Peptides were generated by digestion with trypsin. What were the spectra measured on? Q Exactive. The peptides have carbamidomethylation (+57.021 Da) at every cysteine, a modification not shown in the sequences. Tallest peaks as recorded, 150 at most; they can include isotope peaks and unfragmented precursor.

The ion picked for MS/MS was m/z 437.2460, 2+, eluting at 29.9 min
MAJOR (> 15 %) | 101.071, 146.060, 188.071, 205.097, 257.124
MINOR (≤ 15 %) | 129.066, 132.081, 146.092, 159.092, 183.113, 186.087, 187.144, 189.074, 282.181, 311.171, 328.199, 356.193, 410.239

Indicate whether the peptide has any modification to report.
No modification to report.

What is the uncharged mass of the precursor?
With 1.00728 as the proton mass, (m/z − 1.00728) × 2 = 872.477 Da.

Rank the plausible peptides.
AGQVVTIW
Reliability: 0.98

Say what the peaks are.
101.07 = a2 | 129.07 = b2 | 159.09 = immonium W | 205.10 = y1 | 257.12 = b3 | 328.20 = a4 | 356.19 = b4

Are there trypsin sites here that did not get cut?
No, none.

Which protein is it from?
Prelamin-A/C (Lmna, P48678), residues 491 to 498.

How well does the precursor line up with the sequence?
A theoretical m/z of 437.2451 puts the error at +2.1 ppm.

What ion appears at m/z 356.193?
m/z: 356.193 | Ion: b4 | Description: the first 4 residues (AGQV), charge 1+